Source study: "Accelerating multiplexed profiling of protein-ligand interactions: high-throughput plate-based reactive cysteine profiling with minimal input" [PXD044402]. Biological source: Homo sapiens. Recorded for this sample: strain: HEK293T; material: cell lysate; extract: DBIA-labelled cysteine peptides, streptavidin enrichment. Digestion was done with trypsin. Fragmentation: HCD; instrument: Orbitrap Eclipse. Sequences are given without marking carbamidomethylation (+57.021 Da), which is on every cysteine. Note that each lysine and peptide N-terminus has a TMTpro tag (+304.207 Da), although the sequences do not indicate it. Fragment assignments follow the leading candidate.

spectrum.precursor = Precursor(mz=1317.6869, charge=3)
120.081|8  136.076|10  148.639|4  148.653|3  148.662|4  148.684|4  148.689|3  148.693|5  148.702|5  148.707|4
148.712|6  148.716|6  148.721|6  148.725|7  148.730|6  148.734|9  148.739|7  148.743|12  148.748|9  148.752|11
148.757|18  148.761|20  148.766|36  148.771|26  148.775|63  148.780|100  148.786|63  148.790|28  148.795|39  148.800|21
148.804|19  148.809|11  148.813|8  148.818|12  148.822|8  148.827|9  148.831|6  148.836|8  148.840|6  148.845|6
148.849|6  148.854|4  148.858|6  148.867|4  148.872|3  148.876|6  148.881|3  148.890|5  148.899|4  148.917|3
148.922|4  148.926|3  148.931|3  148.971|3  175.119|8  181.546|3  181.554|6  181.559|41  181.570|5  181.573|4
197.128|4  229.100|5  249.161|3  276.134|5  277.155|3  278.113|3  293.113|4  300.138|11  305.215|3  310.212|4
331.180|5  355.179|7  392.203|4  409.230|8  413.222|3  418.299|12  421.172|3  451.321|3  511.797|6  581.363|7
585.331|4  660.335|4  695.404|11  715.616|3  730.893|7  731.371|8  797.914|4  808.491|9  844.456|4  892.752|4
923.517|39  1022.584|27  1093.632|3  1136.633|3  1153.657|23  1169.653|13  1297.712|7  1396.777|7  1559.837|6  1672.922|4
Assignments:
923.517  b(5)
1022.584  b(6)
1153.657  y(10)
1169.653  b(7)
418.299  b(1)
695.404  b(3)
300.138  internal-PMA
136.076  imm(Y)
808.491  b(4)
409.230  y(3)
120.081  imm(F)
731.371  y(6)
175.119  y(1)
1297.712  b(8)
1396.777  y(13)
581.363  b(2)
1559.837  y(14)
310.212  internal-PVL
1672.922  y(15)
844.456  y(7)
660.335  y(5)
392.203  y(3)-NH3
305.215  whole tag
421.172  internal-QYE
413.222  internal-PMAL
1136.633  y(10)-NH3
Match: LYNLDVFQYELYNPMALYGSVPVLLAHNPHR
How sure: probable
Formula: C179[13C]7H277N43[15N]2O48S | Theoretical neutral mass: 3950.0514 Da | Mass error: -3.2 ppm | Cleavages seen: 17 of 30 | Source protein: Neutral alpha-glucosidase AB (GANAB, Q14697) | Precursor neutral mass: 3950.039 Da | Order taken from the database: Y9-A16, G19-V21, P22-L24, H27-N28, P29-H30